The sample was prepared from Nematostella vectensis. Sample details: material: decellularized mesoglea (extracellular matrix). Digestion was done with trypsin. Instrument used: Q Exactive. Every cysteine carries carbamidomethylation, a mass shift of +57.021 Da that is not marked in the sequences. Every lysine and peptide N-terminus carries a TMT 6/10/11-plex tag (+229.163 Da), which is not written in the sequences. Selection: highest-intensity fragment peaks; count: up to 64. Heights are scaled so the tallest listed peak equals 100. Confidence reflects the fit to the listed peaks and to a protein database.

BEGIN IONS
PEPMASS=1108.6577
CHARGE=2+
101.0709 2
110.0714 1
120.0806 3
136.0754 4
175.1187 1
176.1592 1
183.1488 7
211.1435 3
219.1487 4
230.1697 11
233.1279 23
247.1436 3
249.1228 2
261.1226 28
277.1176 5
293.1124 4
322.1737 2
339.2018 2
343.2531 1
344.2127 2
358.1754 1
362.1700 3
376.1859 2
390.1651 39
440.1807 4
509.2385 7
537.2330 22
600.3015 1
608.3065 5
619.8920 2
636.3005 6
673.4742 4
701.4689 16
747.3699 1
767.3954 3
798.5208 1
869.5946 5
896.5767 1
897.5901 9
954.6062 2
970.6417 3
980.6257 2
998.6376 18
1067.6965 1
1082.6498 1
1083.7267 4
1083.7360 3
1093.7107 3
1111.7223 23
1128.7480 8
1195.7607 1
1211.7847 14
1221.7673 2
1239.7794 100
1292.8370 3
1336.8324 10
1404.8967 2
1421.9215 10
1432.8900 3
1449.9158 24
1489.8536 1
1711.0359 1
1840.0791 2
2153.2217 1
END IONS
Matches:
1. NKPVTLQPIPYEFVI	0.99
Modified residues: only the fixed ones; Theoretical neutral mass: 2215.3022 Da; Cleavages seen: 9 of 14; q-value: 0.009; Protein match: Large ribosomal subunit protein eL21 (NEMVEDRAFT_v1g237086, A7SBD1); Protein positions: 146-160; Measured neutral mass: 2215.301 Da
Annotation:
101.0709 → Q immonium
120.0806 → F immonium
136.0754 → Y immonium
183.1488 → internal-PI-CO
211.1435 → internal-PI
219.1487 → internal-FV-CO
230.1697 → cleaved tag
233.1279 → internal-PY-CO
247.1436 → internal-FV
249.1228 → internal-EF-CO
261.1226 → internal-PY
277.1176 → internal-EF
293.1124 → internal-YE
339.2018 → internal-LQP
344.2127 → b_1
358.1754 → internal-EFV-H2O
376.1859 → internal-EFV
390.1651 → internal-PYE
440.1807 → internal-YEF
537.2330 → internal-PYEF
600.3015 → internal-PIPYE
636.3005 → internal-PYEFV
673.4742 → a_2
701.4689 → b_2
747.3699 → internal-PIPYEF
767.3954 → y_6
798.5208 → b_3
869.5946 → a_4
897.5901 → b_4
970.6417 → a_5
980.6257 → b_5-H2O
998.6376 → b_5
1083.7267 → a_6
1093.7107 → b_6-H2O
1111.7223 → b_6
1211.7847 → a_7
1221.7673 → b_7-H2O
1239.7794 → b_7
1336.8324 → b_8
1421.9215 → a_9
1432.8900 → b_9-NH3
1449.9158 → b_9